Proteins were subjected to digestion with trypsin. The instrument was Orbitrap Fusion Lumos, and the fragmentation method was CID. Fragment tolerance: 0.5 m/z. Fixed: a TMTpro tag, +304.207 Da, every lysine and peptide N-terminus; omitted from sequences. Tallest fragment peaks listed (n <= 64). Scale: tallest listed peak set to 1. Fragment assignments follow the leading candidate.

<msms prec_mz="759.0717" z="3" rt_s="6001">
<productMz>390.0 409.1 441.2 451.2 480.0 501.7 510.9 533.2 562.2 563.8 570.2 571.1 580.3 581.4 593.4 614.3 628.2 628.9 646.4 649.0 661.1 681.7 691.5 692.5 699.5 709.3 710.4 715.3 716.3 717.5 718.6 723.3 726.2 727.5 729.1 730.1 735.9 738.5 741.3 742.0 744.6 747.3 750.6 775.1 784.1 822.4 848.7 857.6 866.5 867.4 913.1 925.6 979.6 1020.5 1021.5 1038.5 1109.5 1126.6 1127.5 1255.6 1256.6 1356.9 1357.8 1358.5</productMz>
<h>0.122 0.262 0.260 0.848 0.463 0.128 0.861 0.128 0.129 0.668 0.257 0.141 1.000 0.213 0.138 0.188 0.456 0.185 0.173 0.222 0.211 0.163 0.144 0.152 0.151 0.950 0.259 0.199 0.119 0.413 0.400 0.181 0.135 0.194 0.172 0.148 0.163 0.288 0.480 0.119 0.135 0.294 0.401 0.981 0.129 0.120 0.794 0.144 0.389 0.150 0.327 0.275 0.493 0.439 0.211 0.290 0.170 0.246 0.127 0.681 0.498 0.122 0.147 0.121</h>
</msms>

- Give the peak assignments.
  451.2 → y1
510.9 → y6++
563.8 → b7++
580.3 → y2
581.4 → y2 M+1
628.2 → b8++
649.0 → y8++
709.3 → y3
710.4 → y3 M+1
727.5 → b10++
775.1 → b11-H2O++
784.1 → b11++
822.4 → y4
848.7 → b12++
866.5 → b5
867.4 → b5 M+1
913.1 → b13++
979.6 → b6
1020.5 → y6
1021.5 → y6 M+1
1126.6 → b7
1127.5 → b7 M+1
1255.6 → b8
1256.6 → b8 M+1

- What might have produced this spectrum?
  DFADILM[+15.9949]EPTLEEK (confidence 0.99)

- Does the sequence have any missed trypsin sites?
  No missed cleavages.